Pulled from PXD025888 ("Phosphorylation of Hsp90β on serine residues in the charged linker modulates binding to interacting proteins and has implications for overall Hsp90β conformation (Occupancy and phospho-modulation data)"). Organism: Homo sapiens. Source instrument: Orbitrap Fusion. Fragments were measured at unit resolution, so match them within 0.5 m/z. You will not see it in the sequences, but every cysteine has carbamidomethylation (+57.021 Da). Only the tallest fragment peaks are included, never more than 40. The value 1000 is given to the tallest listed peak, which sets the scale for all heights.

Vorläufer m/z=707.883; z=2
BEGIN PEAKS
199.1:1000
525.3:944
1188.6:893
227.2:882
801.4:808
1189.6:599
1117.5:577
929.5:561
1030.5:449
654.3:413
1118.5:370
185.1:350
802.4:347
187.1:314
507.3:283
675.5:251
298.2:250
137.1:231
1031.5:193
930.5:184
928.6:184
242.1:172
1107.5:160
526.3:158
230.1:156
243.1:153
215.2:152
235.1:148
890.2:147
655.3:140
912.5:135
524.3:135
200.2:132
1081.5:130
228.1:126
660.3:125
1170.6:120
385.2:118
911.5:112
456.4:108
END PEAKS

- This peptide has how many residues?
  Peptide length = 13 residues.

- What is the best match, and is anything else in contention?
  {"ILASTQFEPTAAR(+10)": "firm, 99%"}

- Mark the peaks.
  185.1 y1 | 199.1 a2 | 227.2 b2 | 298.2 b3 | 385.2 b4 | 456.4 y8-H2O++ | 507.3 y5-H2O | 525.3 y5 | 526.3 y5 isotope | 654.3 y6 | 655.3 y6 isotope | 801.4 y7 | 802.4 y7 isotope | 911.5 y8-H2O | 912.5 y8-NH3 | 929.5 y8 | 930.5 y8 isotope | 1030.5 y9 | 1031.5 y9 isotope | 1117.5 y10 | 1118.5 y10 isotope | 1170.6 y11-H2O | 1188.6 y11 | 1189.6 y11 isotope

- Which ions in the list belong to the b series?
  b2, b3 and b4.